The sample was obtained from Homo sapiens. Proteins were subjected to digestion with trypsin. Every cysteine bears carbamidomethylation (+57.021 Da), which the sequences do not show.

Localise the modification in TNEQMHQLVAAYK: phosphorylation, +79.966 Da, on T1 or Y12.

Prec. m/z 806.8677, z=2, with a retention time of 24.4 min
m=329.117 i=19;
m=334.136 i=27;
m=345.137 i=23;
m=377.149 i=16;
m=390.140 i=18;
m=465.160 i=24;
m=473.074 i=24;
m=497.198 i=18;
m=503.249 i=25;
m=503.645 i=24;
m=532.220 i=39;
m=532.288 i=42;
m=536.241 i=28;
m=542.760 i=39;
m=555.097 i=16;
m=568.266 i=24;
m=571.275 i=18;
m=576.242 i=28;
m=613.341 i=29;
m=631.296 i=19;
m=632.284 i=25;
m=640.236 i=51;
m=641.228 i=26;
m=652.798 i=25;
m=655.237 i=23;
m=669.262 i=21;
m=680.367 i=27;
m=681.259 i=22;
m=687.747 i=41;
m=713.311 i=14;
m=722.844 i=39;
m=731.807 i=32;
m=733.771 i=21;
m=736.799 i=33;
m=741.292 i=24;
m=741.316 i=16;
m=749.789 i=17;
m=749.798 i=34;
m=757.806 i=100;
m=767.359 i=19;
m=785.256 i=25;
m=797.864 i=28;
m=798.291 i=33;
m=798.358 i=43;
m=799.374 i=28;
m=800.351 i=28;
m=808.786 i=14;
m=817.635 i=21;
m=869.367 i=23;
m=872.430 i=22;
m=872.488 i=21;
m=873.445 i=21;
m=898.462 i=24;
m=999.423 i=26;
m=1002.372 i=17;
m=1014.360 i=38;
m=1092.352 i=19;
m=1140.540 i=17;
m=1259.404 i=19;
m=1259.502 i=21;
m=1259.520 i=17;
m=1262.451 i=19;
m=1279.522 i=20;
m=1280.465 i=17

It is on Y12, making the peptide TNEQMHQLVAAY[+79.9663]K. Y12 accounts for y4 at 532.220, b6 at 741.292 and b7 at 869.367, which T1 cannot do.

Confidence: confident
Explained peaks:
345.137 → b3
390.140 → y2
532.220 → y4
568.266 → b10-17(2+)
631.296 → y5
713.311 → a6
741.292 → b6
797.864 → prec-18(2+)
798.358 → prec-17(2+)
869.367 → b7
872.430 → y7
1140.540 → y9